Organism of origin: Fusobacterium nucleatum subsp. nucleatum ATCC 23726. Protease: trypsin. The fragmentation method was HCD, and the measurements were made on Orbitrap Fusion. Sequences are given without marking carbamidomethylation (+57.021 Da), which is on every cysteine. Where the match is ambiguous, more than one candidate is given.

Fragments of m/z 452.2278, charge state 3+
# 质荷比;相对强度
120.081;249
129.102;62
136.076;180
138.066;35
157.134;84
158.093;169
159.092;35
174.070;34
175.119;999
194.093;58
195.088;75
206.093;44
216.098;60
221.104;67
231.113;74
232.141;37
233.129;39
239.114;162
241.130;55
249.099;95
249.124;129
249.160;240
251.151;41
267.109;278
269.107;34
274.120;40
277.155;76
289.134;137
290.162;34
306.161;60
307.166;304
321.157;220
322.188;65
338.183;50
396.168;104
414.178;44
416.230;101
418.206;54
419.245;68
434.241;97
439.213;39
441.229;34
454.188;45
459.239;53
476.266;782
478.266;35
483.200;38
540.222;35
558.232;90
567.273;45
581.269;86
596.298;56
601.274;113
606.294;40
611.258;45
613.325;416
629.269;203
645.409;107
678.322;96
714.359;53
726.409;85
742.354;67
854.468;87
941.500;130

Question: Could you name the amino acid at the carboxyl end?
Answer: Arginine, symbol R.

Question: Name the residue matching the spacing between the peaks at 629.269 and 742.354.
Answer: Delta = 113.085; match: leucine or isoleucine (L/I) (residue mass 113.084).

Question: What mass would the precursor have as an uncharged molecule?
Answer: The value is 1353.662 Da, the product of (m/z − 1.00728) and 3.

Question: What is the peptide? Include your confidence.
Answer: {"HEFSGALHGLMR": "secure, 99%"}

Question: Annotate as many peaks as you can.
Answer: 120.081 -> immonium F | 158.093 -> y(1)-NH3 | 175.119 -> y(1) | 195.088 -> int. HG | 216.098 -> int. SGA | 239.114 -> a(2) | 249.099 -> b(2)-H2O | 251.151 -> int. LH | 267.109 -> b(2) | 289.134 -> y(2)-NH3 | 306.161 -> y(2) | 307.166 -> y(5)++ | 322.188 -> int. ALH | 396.168 -> b(3)-H2O | 414.178 -> b(3) | 419.245 -> y(3) | 439.213 -> int. HGLM | 459.239 -> y(4)-NH3 | 476.266 -> y(4) | 483.200 -> b(4)-H2O | 540.222 -> b(5)-H2O | 558.232 -> b(5) | 596.298 -> y(5)-NH3 | 601.274 -> a(6) | 611.258 -> b(6)-H2O | 613.325 -> y(5) | 629.269 -> b(6) | 714.359 -> a(7) | 726.409 -> y(6) | 742.354 -> b(7) | 854.468 -> y(8) | 941.500 -> y(9)

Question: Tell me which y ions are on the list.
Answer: y1, y2, y3, y4, y5, y6, y8 and y9.